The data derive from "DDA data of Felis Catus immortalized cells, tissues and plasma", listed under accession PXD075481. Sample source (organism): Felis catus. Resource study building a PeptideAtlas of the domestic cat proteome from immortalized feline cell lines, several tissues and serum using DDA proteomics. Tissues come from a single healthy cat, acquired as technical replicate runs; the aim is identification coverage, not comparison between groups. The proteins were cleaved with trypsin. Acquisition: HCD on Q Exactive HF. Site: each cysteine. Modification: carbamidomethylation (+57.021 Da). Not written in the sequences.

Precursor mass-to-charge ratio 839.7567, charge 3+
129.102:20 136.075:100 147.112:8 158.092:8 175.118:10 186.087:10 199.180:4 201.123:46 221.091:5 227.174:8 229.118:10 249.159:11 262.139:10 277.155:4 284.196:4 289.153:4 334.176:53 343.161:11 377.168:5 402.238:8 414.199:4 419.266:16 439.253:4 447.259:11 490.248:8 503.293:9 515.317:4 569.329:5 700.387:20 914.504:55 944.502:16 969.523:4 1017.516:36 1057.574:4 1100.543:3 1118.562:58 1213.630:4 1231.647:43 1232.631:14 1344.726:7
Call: DINAYNGQEPTEKLPFPIIDDK, 0.90
Mods: none
Theoretical neutral mass: 2516.2435 Da
Precursor error: +1.9 ppm
Matched intensity: 41%
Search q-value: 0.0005
Source protein: Peroxiredoxin-6 (PRDX6, A0ABI7WE97)
Residues: 107-128
Observed mass: 2516.248 Da
Assignments: {"129.102": "y1-18", "136.075": "Y immonium", "147.112": "y1", "201.123": "a2", "229.118": "b2", "262.139": "y2", "343.161": "b3", "377.168": "y3", "414.199": "b4", "439.253": "internal PIID", "490.248": "y4", "569.329": "internal PTEKL", "700.387": "y6", "944.502": "y8", "1057.574": "y9"}